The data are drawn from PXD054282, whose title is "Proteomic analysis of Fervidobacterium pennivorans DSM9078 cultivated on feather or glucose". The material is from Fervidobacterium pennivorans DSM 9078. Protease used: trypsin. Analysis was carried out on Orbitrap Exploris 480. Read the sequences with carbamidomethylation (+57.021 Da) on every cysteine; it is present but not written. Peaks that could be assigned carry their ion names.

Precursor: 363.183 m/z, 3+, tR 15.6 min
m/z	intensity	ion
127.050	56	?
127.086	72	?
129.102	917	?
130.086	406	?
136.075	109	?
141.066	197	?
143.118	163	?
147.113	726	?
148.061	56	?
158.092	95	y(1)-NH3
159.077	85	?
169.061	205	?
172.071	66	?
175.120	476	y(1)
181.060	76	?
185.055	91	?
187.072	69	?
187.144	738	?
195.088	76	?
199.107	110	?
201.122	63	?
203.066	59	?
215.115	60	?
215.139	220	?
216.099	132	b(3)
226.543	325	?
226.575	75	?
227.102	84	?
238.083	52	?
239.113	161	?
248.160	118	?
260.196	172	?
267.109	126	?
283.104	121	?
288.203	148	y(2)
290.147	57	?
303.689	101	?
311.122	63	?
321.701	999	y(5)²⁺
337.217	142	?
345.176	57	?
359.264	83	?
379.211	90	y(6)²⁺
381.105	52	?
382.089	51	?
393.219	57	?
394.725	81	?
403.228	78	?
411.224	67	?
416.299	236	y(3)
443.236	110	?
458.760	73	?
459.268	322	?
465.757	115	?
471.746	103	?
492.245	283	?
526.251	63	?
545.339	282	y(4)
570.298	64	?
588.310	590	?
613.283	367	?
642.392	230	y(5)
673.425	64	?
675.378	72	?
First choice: AGSDDPEKIR (confidence 0.99)
Explained intensity: 23%
Bonds covered: 7 of 9
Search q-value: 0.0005
Residues whose order the peaks leave open: A1-S3